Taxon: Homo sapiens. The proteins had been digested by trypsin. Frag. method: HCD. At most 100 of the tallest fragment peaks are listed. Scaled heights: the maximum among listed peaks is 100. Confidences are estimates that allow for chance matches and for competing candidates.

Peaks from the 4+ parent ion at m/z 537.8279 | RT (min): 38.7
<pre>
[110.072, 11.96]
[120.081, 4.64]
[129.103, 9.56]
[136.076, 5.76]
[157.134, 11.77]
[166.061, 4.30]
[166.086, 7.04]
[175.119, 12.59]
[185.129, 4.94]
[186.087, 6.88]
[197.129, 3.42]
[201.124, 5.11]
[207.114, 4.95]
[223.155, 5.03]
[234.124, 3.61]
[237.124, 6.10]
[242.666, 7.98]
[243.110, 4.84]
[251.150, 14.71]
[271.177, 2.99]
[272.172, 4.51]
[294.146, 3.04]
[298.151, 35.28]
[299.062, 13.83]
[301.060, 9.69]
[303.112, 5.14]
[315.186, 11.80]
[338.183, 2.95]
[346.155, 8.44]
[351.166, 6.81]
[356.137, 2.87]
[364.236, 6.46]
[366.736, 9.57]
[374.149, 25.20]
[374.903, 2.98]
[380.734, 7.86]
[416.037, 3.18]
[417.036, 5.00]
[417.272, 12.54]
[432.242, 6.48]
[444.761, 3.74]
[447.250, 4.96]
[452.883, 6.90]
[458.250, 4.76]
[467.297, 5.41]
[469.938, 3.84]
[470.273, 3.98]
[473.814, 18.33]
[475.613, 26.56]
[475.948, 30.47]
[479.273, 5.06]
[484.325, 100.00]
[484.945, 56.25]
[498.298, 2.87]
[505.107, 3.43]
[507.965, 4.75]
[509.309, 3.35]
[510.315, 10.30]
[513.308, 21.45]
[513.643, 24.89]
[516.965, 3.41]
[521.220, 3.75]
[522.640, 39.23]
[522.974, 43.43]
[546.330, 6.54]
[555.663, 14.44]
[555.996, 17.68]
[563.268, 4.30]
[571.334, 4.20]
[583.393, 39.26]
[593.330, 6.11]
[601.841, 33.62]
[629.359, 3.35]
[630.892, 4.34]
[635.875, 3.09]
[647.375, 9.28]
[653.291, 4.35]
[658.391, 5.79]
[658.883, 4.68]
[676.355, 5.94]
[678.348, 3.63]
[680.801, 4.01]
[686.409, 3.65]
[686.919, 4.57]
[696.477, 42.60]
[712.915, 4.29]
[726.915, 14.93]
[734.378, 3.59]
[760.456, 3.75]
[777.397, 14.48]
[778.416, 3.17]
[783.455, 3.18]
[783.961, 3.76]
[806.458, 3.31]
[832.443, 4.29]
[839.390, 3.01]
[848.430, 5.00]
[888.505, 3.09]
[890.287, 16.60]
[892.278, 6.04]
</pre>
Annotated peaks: y1 (175.12), y4 (484.33), y4 2+ (242.67), y5 (583.39), y6 (696.48), y7 2+ (417.27), y8 2+ (473.81), y11 2+ (630.89), b4 (510.32), b5 (647.38), b6 (760.46), b6 2+ (380.73), b7 2+ (444.76), b10 2+ (601.84), b11 2+ (658.39), b12 2+ (726.92), b12 3+ (484.95), b13 2+ (783.46), b13 3+ (522.64), b14 3+ (555.66), y2-NH3 (271.18), y4-NH3 (467.30), y12-NH3 2+ (686.41), b5-H2O (629.36), b5-H2O 2+ (315.19), b10-NH3 2+ (593.33), internal VP (197.13), internal HI-CO (223.16), internal HI (251.15), internal IHL (364.24), immonium H (110.07), b13 3+ M+1 (522.97), b14 3+ M+1 (556.00), b13 2+ M+1 (783.96)
Best hit: RPQKHIQKADIHLVPVLR (99%)
Calculated monoisotopic mass: 2147.2804 Da; Precursor error: +1.0 ppm; Order not shown by the fragments: R1-K4, K8-D10, P15-L17